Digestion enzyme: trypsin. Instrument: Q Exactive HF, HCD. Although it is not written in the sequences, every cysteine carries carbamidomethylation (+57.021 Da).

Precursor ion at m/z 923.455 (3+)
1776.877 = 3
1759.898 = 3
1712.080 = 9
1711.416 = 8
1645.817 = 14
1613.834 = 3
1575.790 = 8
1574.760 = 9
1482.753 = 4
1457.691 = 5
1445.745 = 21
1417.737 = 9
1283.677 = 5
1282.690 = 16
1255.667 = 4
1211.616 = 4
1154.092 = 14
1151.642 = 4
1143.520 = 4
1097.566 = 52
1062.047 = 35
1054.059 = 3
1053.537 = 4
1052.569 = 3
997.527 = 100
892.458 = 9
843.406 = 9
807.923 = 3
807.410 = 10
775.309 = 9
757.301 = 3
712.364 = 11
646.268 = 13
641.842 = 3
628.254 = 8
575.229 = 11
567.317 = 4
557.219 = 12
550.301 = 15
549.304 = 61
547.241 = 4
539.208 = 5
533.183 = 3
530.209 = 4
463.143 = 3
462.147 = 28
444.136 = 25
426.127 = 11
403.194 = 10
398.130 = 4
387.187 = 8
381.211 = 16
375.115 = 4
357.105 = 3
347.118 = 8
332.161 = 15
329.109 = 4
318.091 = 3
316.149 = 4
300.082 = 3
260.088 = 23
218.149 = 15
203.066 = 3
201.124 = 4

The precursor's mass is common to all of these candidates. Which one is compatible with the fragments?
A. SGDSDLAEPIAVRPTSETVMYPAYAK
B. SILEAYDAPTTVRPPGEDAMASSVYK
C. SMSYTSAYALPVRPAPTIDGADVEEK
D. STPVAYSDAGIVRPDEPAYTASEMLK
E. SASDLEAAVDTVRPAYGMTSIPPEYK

A, which is SGDSDLAEPIAVRPTSETVMYPAYAK.

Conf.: firm
Interpreted peaks: 997.53 = y18(2+) | 549.30 = y5 | 1097.57 = y20(2+) | 1062.05 = y19(2+) | 462.15 = b5 | 444.14 = b5-18 | 260.09 = b3 | 381.21 = y3 | 218.15 = y2 | 332.16 = int. TVM | 1154.09 = y21(2+) | 646.27 = b7 | 557.22 = b6-18 | 575.23 = b6 | 712.36 = y6 | 403.19 = int. PAYA | 807.41 = y14(2+) | 892.46 = y16(2+) | 843.41 = y7 | 775.31 = b8 | 628.25 = b7-18 | 387.19 = int. SDLA | 347.12 = b4 | 1457.69 = y13 | 329.11 = b4-18 | 1211.62 = y22(2+) | 316.15 = int. SDL | 201.12 = y2-17 | 1053.54 = y19-17(2+) | 375.12 = int. GDSD | 300.08 = int. DSD-18 | 318.09 = int. DSD | 757.30 = b8-18 | 203.07 = int. DS